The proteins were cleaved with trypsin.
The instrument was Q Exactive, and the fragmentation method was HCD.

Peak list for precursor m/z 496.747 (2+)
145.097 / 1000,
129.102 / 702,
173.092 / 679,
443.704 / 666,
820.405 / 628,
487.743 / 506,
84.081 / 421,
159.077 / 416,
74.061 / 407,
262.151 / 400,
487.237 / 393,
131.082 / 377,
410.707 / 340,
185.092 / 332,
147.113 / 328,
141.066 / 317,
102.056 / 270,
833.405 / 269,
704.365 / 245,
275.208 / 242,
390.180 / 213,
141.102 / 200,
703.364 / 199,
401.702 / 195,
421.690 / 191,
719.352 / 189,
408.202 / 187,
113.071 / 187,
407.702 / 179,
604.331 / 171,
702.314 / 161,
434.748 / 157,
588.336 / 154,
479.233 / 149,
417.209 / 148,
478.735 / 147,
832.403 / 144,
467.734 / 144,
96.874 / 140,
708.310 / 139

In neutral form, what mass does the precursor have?
M = (m/z − 1.00728) × 2 = 991.479 Da.

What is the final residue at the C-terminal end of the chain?
Lysine [K].

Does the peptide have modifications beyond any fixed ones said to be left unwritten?
The answer is no.

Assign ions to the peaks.
147.113 → y1
604.331 → y5
719.352 → y6
820.405 → y7
410.707 → y7^2+
173.092 → b2
129.102 → y1-H2O
401.702 → y7-H2O^2+
74.061 → a1
145.097 → a2
487.743 → parent-H2O^2+
84.081 → immonium K-NH3
102.056 → immonium E

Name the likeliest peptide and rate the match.
TATDEEKAK
Match confidence: fairly confident

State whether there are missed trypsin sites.
missed=1; after K7.

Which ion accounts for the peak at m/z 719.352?
m/z: 719.352 | Ion: y6 | Description: the last 6 residues (DEEKAK), charge 1+

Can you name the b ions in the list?
b2.

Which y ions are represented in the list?
y1, y5, y6 and y7.